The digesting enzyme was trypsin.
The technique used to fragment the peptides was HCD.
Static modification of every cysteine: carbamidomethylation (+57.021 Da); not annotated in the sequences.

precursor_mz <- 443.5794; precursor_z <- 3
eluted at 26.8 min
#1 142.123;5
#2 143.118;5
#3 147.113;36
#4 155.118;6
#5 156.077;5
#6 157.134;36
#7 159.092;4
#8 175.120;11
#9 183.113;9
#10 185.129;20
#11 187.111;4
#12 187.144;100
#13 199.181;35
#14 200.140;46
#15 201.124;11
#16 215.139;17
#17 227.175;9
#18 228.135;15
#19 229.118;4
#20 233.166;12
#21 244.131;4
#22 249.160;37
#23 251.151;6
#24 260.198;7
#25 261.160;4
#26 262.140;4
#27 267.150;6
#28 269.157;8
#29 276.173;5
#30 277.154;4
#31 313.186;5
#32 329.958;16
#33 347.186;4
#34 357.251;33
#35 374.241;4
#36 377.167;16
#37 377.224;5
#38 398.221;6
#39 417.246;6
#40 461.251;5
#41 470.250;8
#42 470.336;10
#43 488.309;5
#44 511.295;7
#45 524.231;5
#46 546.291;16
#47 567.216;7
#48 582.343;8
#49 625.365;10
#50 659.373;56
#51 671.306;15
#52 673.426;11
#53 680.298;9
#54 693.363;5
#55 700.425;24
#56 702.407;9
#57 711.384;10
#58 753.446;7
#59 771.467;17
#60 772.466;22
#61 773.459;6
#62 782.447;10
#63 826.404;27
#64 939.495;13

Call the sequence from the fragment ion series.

Neutral precursor mass: 1327.716 Da, from m/z 443.5794 at charge 3+.

With water plus a proton (19.018) as the starting point, the y ladder from the C-terminus reads:
y1 147.113: +128.095 = K
y2 260.198: +113.085 = L/I
y3 374.241: +114.043 = N
y4 511.295: +137.054 = H
y5 582.343: +71.048 = A
y6 711.384: +129.041 = E
y7 826.404: +115.020 = D
y8 939.495: +113.091 = L/I
How far from the last y ion to MH+? 389.23 = an unassigned stretch

Putting the steps together: (389.23 Da)LDEAHNLK. This is not a full sequence. Each L may be isoleucine.

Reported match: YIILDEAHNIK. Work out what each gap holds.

Gap 389.23 -> YII (389.231)
Calculated mass 1327.714 Da; observed 1327.716 Da.

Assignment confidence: 99%
Assigned peaks: 147.113 -> y1 | 249.160 -> a2 | 260.198 -> y2 | 277.154 -> b2 | 347.186 -> y6-18^2 | 374.241 -> y3 | 461.251 -> y8-18^2 | 470.250 -> y8^2 | 511.295 -> y4 | 582.343 -> y5 | 693.363 -> y6-18 | 711.384 -> y6 | 826.404 -> y7 | 939.495 -> y8